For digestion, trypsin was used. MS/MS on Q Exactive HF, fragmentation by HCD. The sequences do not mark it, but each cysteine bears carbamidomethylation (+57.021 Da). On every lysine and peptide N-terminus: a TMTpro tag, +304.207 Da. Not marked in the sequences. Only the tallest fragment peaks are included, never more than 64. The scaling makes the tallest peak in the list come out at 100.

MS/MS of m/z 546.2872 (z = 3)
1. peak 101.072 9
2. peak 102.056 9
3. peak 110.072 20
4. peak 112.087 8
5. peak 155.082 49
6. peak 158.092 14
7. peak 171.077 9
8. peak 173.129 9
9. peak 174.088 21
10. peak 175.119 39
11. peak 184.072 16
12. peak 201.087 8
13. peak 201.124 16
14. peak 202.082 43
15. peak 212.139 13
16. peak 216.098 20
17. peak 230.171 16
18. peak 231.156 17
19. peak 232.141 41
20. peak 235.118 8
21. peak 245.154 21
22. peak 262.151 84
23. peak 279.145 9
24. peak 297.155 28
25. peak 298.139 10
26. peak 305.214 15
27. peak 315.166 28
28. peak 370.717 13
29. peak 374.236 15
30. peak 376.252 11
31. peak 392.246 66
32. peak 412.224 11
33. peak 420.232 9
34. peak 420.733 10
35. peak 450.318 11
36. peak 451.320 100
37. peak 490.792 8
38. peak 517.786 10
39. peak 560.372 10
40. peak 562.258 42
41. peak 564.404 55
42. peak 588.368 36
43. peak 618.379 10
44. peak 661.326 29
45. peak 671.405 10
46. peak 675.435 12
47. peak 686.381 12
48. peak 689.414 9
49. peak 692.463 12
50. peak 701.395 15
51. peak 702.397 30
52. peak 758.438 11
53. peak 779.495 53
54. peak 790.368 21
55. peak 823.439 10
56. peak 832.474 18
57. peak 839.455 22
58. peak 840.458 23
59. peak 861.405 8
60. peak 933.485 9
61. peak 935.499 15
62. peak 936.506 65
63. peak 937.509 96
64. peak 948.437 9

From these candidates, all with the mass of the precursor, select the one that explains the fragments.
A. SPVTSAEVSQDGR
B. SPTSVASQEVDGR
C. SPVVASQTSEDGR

Answer: A, SPVTSAEVSQDGR.

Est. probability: 99%
Peak labels: 392.246 (b(1)); 562.258 (y(5)); 232.141 (y(2)); 175.119 (y(1)); 588.368 (b(3)); 661.326 (y(6)); 297.155 (int VSQ-H2O); 315.166 (int VSQ); 174.088 (y(3)++); 790.368 (y(7)); 305.214 (cleaved tag); 158.092 (y(1)-NH3); 758.438 (b(5)-H2O); 560.372 (a(3)); 671.405 (b(4)-H2O); 689.414 (b(4)); 101.072 (Imm-Q); 948.437 (y(9)); 102.056 (Imm-E); 112.087 (Imm-R-NH3); 861.405 (y(8))